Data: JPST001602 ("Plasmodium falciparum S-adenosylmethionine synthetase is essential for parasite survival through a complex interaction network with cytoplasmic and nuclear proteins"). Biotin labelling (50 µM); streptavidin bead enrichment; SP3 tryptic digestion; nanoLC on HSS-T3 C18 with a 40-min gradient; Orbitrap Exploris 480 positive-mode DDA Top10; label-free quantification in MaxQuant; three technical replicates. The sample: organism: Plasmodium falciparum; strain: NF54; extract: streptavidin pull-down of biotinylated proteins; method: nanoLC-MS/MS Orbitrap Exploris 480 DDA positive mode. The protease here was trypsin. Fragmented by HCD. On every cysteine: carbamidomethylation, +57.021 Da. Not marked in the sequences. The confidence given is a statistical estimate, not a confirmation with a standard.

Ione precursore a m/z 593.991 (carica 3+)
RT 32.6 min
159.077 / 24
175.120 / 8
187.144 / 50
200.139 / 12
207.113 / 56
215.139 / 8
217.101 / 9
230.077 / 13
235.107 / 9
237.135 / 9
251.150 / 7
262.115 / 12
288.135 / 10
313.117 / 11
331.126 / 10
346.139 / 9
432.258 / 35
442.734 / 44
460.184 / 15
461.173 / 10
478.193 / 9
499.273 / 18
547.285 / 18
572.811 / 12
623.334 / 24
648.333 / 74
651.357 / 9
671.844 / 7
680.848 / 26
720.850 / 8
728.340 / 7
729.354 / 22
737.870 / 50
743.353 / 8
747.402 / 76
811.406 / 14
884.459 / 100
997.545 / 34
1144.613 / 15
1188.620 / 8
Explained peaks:
187.14	a2
651.36	y11²⁺
1188.62	y10
215.14	b2
Best candidate: TIYTIGETHILIYDK
Posterior probability: 0.60
Runners-up: none of these, 0.40
Precursor neutral mass: 1778.951 Da